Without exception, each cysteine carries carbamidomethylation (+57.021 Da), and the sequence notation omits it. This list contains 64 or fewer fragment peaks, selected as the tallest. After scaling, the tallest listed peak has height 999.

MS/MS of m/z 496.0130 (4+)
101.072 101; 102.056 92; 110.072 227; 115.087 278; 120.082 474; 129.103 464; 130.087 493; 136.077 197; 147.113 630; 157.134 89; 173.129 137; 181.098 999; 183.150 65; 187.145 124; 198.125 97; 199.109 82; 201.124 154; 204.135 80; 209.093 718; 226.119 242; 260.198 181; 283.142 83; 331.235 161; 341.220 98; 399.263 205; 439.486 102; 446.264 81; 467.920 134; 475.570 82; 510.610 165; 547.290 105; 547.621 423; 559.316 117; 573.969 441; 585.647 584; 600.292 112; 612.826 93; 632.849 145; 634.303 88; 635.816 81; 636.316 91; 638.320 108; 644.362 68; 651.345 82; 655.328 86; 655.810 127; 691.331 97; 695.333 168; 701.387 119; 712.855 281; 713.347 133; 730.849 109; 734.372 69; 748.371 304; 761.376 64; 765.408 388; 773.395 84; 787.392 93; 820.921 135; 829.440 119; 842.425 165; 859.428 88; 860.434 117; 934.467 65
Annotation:
| m/z | ion |
|---|---|
| 147.11 | y1 |
| 260.20 | y2 |
| 331.24 | y3 |
| 446.26 | y4 |
| 559.32 | y10++ |
| 632.85 | y11++ |
| 701.39 | y12++ |
| 467.92 | y12+++ |
| 765.41 | y14++ |
| 510.61 | y14+++ |
| 829.44 | y15++ |
| 585.65 | y16+++ |
| 439.49 | y16++++ |
| 129.10 | y1-H2O |
| 130.09 | y1-NH3 |
| 820.92 | y15-NH3++ |
| 209.09 | b2-H2O |
| 102.06 | a1 |
| 199.11 | a2 |
| 173.13 | internal-LS-CO |
| 198.13 | internal-PQ-CO |
| 201.12 | internal-LS |
| 226.12 | internal-PQ |
| 283.14 | internal-PQG |
| 101.07 | Imm-Q |
| 110.07 | Imm-H |
| 120.08 | Imm-F |
First choice: EPPQGAHFLSRSLDDALK
Chance of being right: 99%
Molecular formula: C87H137N25O28; Theoretical neutral mass: 1980.0065 Da; Intensity explained: 52%; Backbone bonds with an ion: 10 of 17; From protein: Dihydrofolate reductase (DHFR, P00374); Residues: 82-99; Protein's organism: Homo sapiens; Order not fixed by the main ion series: E1-P2, G5-A6, L9-D14

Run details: Sampled organism(s): Homo sapiens. Conditions of this sample: method: Q Exactive, LC-MS/MS. The proteins were cleaved with trypsin. Fragmentation: HCD.